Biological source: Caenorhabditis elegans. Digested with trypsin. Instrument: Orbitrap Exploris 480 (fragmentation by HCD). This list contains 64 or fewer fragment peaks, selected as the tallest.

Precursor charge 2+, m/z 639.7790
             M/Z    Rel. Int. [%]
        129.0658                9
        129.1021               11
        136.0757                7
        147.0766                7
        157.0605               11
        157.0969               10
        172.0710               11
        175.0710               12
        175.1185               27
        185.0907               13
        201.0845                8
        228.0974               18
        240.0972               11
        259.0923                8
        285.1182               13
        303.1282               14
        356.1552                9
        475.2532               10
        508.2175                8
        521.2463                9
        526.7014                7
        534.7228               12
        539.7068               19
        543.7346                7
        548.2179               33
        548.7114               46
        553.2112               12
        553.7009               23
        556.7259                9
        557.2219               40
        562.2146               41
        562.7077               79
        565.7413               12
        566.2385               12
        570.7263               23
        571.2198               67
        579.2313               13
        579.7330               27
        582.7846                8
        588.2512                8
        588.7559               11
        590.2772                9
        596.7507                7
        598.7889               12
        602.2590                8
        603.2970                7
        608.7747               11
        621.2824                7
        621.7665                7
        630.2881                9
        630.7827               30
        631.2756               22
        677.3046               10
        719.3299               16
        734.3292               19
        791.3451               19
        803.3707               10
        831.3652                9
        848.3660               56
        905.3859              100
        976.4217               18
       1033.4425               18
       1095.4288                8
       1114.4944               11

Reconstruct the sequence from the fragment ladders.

Precursor m/z = 639.7790, charge = 2+, neutral mass = 1277.543 Da.

y ladder (C-terminus first), start = water + proton (19.018):
y1 175.1185: +156.1007 = R
y? 677.3046: +502.1861 = a gap of unknown composition
y? 734.3292: +57.0246 = G
y? 791.3451: +57.0159 = G
y? 848.3660: +57.0209 = G
y? 905.3859: +57.0199 = G
y? 976.4217: +71.0358 = A
y? 1033.4425: +57.0208 = G
The whole peptide (MH+) lies 245.11 above the last y ion, matching a gap of unknown composition

b ladder (N-terminus first), start = proton (1.007):
b2 175.0710: +174.0637 = possibly S + S
b? 303.1282: +128.0572 = possibly Q, or A + G (order not shown)
b? 602.2590: +299.1308 = a gap of unknown composition

From b 175.0710, y 1033.4425 and the neutral mass: 71.04 = A

What the steps support is [174.0637 Da]AGAGGGG[502.1861 Da]R; they leave the rest open.

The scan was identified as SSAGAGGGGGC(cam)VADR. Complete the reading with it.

SS weighs 174.064, for the gap of 174.0637.
GC(cam)VAD weighs 502.185, for the gap of 502.1861.
Total: 1277.542 Da calculated, 1277.543 Da from the precursor.

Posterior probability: 99%
Annotated peaks: {"147.08": "a2", "157.06": "b2-H2O", "172.07": "internal GGG", "175.07": "b2", "175.12": "y1", "228.10": "b3-H2O", "285.12": "b4-H2O", "303.13": "b4", "356.16": "b5-H2O", "508.22": "y12-H2O++", "543.73": "y13-H2O++", "602.26": "b9", "630.78": "prec-H2O++", "677.30": "y6", "734.33": "y7", "791.35": "y8", "848.37": "y9", "905.39": "y10", "976.42": "y11", "1033.44": "y12"}